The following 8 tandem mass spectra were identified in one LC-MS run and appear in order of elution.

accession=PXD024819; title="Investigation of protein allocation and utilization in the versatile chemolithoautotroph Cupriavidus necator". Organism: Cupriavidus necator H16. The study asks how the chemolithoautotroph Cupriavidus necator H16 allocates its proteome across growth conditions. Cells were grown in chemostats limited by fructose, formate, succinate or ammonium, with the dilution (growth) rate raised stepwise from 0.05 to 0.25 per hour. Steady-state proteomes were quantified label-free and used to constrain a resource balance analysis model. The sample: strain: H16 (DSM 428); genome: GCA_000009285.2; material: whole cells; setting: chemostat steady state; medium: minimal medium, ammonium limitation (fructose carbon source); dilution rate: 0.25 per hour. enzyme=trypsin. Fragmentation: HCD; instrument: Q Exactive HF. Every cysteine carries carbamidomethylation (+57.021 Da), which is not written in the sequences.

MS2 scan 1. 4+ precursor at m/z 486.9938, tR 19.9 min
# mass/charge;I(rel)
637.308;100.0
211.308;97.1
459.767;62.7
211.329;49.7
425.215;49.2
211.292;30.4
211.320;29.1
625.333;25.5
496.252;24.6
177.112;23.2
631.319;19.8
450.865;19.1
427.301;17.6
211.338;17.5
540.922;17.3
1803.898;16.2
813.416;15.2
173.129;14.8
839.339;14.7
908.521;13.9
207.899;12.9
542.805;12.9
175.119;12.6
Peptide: LRHDDPRLEESTASYR
Confidence in the match: highly likely
Lower-ranked matches: none
Precursor mass error: +0.6 ppm
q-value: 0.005
Protein: Ribonuclease E (cafA2, Q0K8K8)
Residues: 486-501
Measured neutral mass: 1943.946 Da
Labelled peaks: {"175.119": "y1", "425.215": "y3", "496.252": "y4", "637.308": "b5", "631.319": "b10²⁺", "625.333": "internal PRLEE"}

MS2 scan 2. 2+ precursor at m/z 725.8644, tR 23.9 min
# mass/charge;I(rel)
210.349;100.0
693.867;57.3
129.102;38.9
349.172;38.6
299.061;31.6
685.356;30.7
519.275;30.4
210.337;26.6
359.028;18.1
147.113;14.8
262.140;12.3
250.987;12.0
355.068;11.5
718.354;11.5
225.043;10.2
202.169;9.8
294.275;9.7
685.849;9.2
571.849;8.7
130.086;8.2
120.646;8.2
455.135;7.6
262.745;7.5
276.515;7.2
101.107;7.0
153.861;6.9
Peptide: KNEM(+15.99)SVNIGISDK
Confidence in the match: highly likely
Lower-ranked matches: none
Precursor mass error: +0.6 ppm
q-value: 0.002
Protein: DNA starvation/stationary phase protection protein (H16_A3108, Q0K738)
Residues: 4-16
Measured neutral mass: 1449.714 Da
Labelled peaks: {"147.113": "y1", "262.140": "y2", "349.172": "y3", "519.275": "y5", "129.102": "y1-H2O", "130.086": "y1-NH3", "101.107": "a1", "693.867": "p-CH4SO²⁺"}

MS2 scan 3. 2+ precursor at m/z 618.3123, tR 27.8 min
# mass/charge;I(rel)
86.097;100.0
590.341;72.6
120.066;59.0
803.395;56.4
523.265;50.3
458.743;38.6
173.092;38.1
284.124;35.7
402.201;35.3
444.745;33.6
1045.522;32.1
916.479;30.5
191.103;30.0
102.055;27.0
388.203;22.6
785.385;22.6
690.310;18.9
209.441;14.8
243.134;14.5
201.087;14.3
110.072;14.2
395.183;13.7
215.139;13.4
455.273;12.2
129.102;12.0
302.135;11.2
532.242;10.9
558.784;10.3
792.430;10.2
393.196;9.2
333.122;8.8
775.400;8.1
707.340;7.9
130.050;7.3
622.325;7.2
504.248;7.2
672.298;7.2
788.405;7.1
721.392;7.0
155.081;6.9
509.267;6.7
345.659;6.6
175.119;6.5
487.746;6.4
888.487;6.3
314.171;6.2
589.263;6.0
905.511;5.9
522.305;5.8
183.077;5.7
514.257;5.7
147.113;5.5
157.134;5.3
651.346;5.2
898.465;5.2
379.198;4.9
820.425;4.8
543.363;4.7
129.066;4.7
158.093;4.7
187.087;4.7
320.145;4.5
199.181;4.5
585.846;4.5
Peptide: AWHHGTLIEAT
Confidence in the match: almost certain
Lower-ranked matches: none
Precursor mass error: +0.5 ppm
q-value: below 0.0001
Measured neutral mass: 1234.610 Da
Labelled peaks: {"120.066": "y1", "191.103": "y2", "320.145": "y3", "395.183": "b3", "532.242": "b4", "589.263": "b5", "690.310": "b6", "345.659": "b6²⁺", "803.395": "b7", "402.201": "b7²⁺", "916.479": "b8", "458.743": "b8²⁺", "1045.522": "b9", "523.265": "b9²⁺", "558.784": "b10²⁺", "102.055": "y1-H2O", "173.092": "y2-H2O", "302.135": "y3-H2O", "672.298": "b6-H2O", "785.385": "b7-H2O", "393.196": "b7-H2O²⁺", "898.465": "b8-H2O", "514.257": "b9-H2O²⁺", "504.248": "a4", "775.400": "a7", "888.487": "a8", "183.077": "internal EA-H2O", "201.087": "internal EA", "215.139": "internal TL", "243.134": "internal IE", "314.171": "internal IEA", "86.097": "imm(L/I)", "110.072": "imm(H)"}

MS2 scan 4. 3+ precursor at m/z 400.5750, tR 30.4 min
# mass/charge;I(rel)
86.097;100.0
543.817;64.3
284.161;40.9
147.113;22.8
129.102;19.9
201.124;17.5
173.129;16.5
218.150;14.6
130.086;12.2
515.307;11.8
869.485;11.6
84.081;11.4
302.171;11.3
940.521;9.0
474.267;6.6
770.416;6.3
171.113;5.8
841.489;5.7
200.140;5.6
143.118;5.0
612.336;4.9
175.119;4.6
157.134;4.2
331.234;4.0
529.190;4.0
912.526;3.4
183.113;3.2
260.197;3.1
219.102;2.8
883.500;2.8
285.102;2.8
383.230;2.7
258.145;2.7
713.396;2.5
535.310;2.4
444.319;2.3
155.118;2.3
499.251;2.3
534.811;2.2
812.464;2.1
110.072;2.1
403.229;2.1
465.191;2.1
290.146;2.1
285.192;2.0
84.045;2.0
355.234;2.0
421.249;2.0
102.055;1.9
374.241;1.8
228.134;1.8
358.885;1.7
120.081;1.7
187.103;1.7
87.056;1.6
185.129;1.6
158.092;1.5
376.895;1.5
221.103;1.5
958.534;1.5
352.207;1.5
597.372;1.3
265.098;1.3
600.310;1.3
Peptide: LGGSLRELGVAK
Confidence in the match: almost certain
Lower-ranked matches: none
Precursor mass error: -0.2 ppm
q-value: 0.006
Protein: Probable extra-cytoplasmic solute receptor,putative component of transport system, tripartite tricarboxylate transport (TTT) family (H16_A3718, Q0K5E7)
Residues: 311-322
Measured neutral mass: 1198.703 Da
Labelled peaks: {"147.113": "y1", "218.150": "y2", "374.241": "y4", "515.307": "y10²⁺", "543.817": "y11²⁺", "171.113": "b2", "228.134": "b3", "713.396": "b7", "883.500": "b9", "129.102": "y1-H2O", "130.086": "y1-NH3", "201.124": "y2-NH3", "534.811": "y11-H2O²⁺", "535.310": "y11-NH3²⁺", "143.118": "a2", "200.140": "a3", "258.145": "internal GSL", "84.045": "imm(E-H2O)", "84.081": "imm(K-NH3)", "86.097": "imm(L/I)", "102.055": "imm(E)"}
Likely interfering peptide: KPTGDILAIDR, 3+, precursor 400.23. Ions: y1 175.119, y2 290.146, y3 403.229, y4 474.267, b5 499.251, b6 612.336

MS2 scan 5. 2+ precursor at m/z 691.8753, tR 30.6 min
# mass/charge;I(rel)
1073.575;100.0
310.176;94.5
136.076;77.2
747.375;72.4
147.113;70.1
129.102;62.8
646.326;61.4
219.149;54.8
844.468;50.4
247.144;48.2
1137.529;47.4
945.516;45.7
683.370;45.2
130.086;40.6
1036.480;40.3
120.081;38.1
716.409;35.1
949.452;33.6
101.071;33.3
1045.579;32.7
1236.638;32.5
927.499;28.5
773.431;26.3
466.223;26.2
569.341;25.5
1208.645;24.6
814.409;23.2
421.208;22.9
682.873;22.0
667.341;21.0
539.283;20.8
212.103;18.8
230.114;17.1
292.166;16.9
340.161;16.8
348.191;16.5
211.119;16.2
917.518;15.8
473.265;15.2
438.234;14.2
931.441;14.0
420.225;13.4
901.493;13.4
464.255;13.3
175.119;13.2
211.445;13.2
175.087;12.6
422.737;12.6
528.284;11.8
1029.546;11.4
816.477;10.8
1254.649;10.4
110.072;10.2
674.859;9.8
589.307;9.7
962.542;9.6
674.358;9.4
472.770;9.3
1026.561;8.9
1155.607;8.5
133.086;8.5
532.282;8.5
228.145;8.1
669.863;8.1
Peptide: AREVLFGATQYK
Confidence in the match: almost certain
Lower-ranked matches: none
Precursor mass error: +0.5 ppm
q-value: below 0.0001
Protein: Glutathione S-transferase (H16_A1090, Q0KCP0)
Residues: 217-228
Measured neutral mass: 1381.736 Da
Labelled peaks: {"147.113": "y1", "310.176": "y2", "438.234": "y3", "539.283": "y4", "667.341": "y6", "814.409": "y7", "927.499": "y8", "464.255": "y8²⁺", "1026.561": "y9", "1155.607": "y10", "228.145": "b2", "569.341": "b5", "716.409": "b6", "773.431": "b7", "844.468": "b8", "422.737": "b8²⁺", "945.516": "b9", "473.265": "b9²⁺", "1073.575": "b10", "1236.638": "b11", "129.102": "y1-H2O", "130.086": "y1-NH3", "292.166": "y2-H2O", "420.225": "y3-H2O", "421.208": "y3-NH3", "211.119": "b2-NH3", "340.161": "b3-NH3", "528.284": "b10-H2O²⁺", "816.477": "a8", "917.518": "a9", "1045.579": "a10", "1208.645": "a11", "682.873": "p-H2O²⁺", "212.103": "internal TQ-H2O", "230.114": "internal TQ", "101.071": "imm(Q)", "120.081": "imm(F)", "136.076": "imm(Y)"}

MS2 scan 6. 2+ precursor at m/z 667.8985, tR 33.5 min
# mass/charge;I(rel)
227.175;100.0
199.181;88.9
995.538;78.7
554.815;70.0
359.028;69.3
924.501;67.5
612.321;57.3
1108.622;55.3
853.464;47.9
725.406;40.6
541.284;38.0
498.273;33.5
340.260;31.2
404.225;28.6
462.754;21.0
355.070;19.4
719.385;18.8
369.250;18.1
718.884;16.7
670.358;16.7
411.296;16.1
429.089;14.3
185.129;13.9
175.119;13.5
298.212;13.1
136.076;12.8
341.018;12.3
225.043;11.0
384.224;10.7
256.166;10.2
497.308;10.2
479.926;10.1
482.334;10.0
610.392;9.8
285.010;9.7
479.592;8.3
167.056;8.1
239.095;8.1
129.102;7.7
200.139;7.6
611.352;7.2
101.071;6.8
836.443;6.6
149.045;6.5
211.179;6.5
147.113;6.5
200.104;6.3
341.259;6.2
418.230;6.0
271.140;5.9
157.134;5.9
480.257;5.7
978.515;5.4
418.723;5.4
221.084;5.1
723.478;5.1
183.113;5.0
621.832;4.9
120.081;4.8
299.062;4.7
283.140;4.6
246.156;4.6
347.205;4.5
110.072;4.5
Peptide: LIIAAQLAHGTAR
Confidence in the match: almost certain
Lower-ranked matches: none
Precursor mass error: -0.4 ppm
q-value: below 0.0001
Protein: 2-hydroxychromene-2-carboxylate isomerase (H16_A3134, Q0K712)
Residues: 96-108
Measured neutral mass: 1333.782 Da
Labelled peaks: {"175.119": "y1", "246.156": "y2", "347.205": "y3", "404.225": "y4", "541.284": "y5", "612.321": "y6", "725.406": "y7", "853.464": "y8", "924.501": "y9", "462.754": "y9²⁺", "995.538": "y10", "498.273": "y10²⁺", "1108.622": "y11", "554.815": "y11²⁺", "611.352": "y12²⁺", "227.175": "b2", "340.260": "b3", "411.296": "b4", "482.334": "b5", "610.392": "b6", "723.478": "b7", "836.443": "y8-NH3", "418.230": "y8-H2O²⁺", "418.723": "y8-NH3²⁺", "978.515": "y10-NH3", "199.181": "a2", "157.134": "internal IA-CO", "185.129": "internal IA", "200.104": "internal AQ", "256.166": "internal IAA", "271.140": "internal AAQ", "298.212": "internal IIA", "369.250": "internal IIAA", "384.224": "internal IAAQ", "101.071": "imm(Q)", "110.072": "imm(H)"}

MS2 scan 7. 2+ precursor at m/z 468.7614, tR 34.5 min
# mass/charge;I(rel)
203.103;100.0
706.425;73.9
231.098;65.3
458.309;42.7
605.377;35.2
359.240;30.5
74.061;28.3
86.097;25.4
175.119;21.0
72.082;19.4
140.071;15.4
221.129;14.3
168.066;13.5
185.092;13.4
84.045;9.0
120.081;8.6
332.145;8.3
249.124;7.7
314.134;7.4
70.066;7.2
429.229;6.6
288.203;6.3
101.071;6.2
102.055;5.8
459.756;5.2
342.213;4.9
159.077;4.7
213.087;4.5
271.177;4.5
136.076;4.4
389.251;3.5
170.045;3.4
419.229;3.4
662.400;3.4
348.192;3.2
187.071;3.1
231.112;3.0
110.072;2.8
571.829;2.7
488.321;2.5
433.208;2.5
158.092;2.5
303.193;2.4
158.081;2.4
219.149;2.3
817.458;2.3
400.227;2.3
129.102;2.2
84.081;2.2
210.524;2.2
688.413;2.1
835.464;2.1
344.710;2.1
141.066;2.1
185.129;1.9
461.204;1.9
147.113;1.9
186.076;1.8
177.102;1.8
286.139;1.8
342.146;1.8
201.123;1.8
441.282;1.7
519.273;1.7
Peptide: TETFVAIR
Confidence in the match: almost certain
Lower-ranked matches: none
Precursor mass error: +0.7 ppm
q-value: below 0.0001
Protein: Glucose-6-phosphate 1-dehydrogenase (zwf2, Q0K136)
Residues: 322-329
Measured neutral mass: 935.508 Da
Labelled peaks: {"175.119": "y1", "288.203": "y2", "359.240": "y3", "458.309": "y4", "605.377": "y5", "303.193": "y5²⁺", "706.425": "y6", "835.464": "y7", "231.098": "b2", "332.145": "b3", "158.092": "y1-NH3", "271.177": "y2-NH3", "342.213": "y3-NH3", "441.282": "y4-NH3", "688.413": "y6-H2O", "344.710": "y6-H2O²⁺", "817.458": "y7-H2O", "213.087": "b2-H2O", "314.134": "b3-H2O", "461.204": "b4-H2O", "74.061": "a1", "203.103": "a2", "459.756": "p-H2O²⁺", "185.129": "internal AI", "221.129": "internal TF-CO", "231.112": "internal TF-H2O", "249.124": "internal TF", "348.192": "internal TFV", "419.229": "internal TFVA", "72.082": "imm(V)", "84.045": "imm(E-H2O)", "86.097": "imm(L/I)", "102.055": "imm(E)", "120.081": "imm(F)"}

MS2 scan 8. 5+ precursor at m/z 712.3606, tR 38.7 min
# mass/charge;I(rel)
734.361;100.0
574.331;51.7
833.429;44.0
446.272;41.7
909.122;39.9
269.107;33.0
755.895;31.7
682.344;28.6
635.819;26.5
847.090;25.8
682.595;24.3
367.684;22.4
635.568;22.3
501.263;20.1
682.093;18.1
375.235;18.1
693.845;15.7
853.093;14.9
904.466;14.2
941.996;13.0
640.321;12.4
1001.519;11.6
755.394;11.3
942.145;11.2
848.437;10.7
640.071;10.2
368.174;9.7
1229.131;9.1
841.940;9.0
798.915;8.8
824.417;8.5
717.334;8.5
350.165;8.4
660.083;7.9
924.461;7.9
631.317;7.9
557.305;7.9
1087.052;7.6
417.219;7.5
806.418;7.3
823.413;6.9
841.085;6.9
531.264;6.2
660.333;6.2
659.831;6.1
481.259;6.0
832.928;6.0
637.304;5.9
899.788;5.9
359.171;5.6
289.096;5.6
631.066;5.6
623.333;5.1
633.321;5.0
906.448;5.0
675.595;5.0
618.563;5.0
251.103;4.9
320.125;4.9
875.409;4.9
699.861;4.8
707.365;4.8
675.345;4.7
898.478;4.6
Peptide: HMVLAAAETHPDIPIVLHQDHGSSPAVCQASIR
Confidence in the match: almost certain
Lower-ranked matches: none
Precursor mass error: -0.0 ppm
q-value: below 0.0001
Protein: Fructose-bisphosphate aldolase, plasmid (cbbAP, Q59101)
Residues: 64-96
Measured neutral mass: 3556.767 Da
Labelled peaks: {"375.235": "y3", "446.272": "y4", "574.331": "y5", "734.361": "y6", "367.684": "y6²⁺", "833.429": "y7", "417.219": "y7²⁺", "904.466": "y8", "1001.519": "y9", "501.263": "y9²⁺", "875.409": "y16²⁺", "269.107": "b2", "368.174": "b3", "481.259": "b4", "623.333": "b6", "823.413": "b8", "924.461": "b9", "531.264": "b10²⁺", "637.304": "b12²⁺", "693.845": "b13²⁺", "798.915": "b15²⁺", "853.093": "b24³⁺", "909.122": "b26³⁺", "942.145": "b27³⁺", "557.305": "y5-NH3", "717.334": "y6-NH3", "359.171": "y6-NH3²⁺", "350.165": "b3-H2O", "906.448": "b9-H2O", "289.096": "internal CQ"}